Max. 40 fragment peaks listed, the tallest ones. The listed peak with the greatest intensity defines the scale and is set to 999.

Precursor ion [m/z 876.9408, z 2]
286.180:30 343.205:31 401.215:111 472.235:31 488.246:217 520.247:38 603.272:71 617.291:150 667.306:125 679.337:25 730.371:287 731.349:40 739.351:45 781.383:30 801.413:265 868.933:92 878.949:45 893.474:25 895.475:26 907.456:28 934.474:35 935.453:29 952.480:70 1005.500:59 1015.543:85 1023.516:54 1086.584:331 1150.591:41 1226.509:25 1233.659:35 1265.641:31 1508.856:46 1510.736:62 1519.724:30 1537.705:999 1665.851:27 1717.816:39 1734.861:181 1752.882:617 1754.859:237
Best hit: ELNYFAK[hydroxyisobutyryl]ALESPER (probable)
Modified residues: hydroxyisobutyrylation on K7
Elemental formula: C79H121N19O26
Monoisotopic mass: 1751.8730 Da
Share of listed intensity explained: 55%
Cleavages seen: 9 of 13
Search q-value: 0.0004
Species: Mus musculus
What each peak is: 401.215 (y3), 488.246 (y4), 617.291 (y5), 730.371 (y6), 801.413 (y7), 1015.543 (y8), 1086.584 (y9), 1233.659 (y10), 1510.736 (y12), 520.247 (b4), 667.306 (b5), 952.480 (b7), 1023.516 (b8), 1265.641 (b10), 934.474 (b7-H2O), 935.453 (b7-NH3), 1005.500 (b8-H2O), 781.383 (b13-NH3++), 1752.882 (precursor)

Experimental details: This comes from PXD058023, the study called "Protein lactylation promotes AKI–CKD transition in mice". Source organism: Mus musculus. The sample: material: kidney. The protein sample was treated with trypsin for digestion. Spectra from timsTOF Pro. Note that fragments of known charge are reported as if singly charged.